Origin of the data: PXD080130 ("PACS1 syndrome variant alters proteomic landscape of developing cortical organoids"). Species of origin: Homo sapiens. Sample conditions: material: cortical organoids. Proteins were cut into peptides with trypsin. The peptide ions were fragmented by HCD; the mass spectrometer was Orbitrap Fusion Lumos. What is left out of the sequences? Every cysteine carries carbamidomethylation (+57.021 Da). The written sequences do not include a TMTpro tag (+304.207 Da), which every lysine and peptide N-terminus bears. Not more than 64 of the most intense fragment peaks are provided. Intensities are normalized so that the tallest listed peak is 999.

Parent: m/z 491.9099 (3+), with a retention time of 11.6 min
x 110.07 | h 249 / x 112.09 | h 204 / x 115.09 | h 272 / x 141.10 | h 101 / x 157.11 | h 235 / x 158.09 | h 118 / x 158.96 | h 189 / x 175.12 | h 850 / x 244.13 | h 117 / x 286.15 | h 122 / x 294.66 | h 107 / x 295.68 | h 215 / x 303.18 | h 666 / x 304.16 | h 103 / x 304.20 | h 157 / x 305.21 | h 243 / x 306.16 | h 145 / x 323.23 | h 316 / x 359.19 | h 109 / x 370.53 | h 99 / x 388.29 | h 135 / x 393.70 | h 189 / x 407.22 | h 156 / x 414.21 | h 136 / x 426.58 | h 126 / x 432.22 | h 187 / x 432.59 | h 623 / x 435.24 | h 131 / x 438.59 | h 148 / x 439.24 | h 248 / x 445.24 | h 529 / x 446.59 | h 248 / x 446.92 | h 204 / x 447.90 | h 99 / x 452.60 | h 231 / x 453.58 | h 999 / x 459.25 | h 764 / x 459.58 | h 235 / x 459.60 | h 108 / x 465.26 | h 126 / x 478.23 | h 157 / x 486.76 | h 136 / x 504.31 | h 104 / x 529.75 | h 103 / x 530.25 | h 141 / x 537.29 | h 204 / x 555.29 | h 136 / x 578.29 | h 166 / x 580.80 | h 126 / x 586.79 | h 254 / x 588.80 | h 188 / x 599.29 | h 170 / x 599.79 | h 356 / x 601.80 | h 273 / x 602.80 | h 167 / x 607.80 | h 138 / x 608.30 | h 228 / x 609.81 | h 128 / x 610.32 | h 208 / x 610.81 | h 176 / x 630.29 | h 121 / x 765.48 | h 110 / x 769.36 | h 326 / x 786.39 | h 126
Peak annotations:
ion	m/z
y1	175.12
y2	303.18
y3	432.22
y4++	294.66
y5++	359.19
b2++	295.68
y1-H2O	157.11
y1-NH3	158.09
y2-NH3	286.15
y3-H2O	414.21
y6-H3PO4	786.39
y6-H3PO4++	393.70
b6-H3PO4++	537.29
parent-H3PO4+++	459.25
imm R-NH3	112.09
intact tag	305.21
Sequence: ERS(+79.97)EREQR
ID confidence: firm, 99%
Precursor error: +1.4 ppm
Share of listed intensity explained: 31%
Backbone bonds with an ion: 6 of 7
Source protein: Scaffold attachment factor B1 (SAFB, Q15424)
Location: 625-632
Measured neutral mass: 1472.708 Da